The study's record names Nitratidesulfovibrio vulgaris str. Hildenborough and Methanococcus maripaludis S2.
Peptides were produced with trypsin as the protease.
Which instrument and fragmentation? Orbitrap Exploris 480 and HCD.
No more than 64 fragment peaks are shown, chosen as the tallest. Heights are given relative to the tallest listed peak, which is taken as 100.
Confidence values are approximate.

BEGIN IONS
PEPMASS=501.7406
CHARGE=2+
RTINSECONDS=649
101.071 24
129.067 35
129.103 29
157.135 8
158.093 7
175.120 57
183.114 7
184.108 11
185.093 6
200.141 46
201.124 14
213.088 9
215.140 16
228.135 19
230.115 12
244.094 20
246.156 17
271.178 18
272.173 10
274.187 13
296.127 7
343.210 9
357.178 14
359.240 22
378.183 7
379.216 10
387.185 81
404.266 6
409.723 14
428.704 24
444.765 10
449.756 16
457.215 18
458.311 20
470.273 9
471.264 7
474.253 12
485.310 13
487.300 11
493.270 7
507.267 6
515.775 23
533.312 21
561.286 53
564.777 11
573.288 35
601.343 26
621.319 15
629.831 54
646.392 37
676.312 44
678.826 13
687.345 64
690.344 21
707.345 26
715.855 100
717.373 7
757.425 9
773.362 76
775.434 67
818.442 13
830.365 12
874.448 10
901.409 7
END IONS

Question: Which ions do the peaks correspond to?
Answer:
- 175.120: y1+
- 272.173: y2+
- 343.210: y3+
- 474.253: y4+
- 561.286: y5+
- 676.312: y6+
- 773.362: y7+
- 387.185: y7++
- 129.067: b2+
- 230.115: b3+
- 158.093: y1-NH3+
- 378.183: y7-H2O++
- 428.704: y8-H2O++
- 101.071: a2+

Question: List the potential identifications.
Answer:
1. AGTPDSMAPR [99%]
Probably co-isolated: AGDIDRGTDNQLAR [z=3] - b3+ 244.094, y2+ 246.156, b4+ 357.178, y3+ 359.240, y4+ 487.300, y5+ 601.343, b9+ 901.409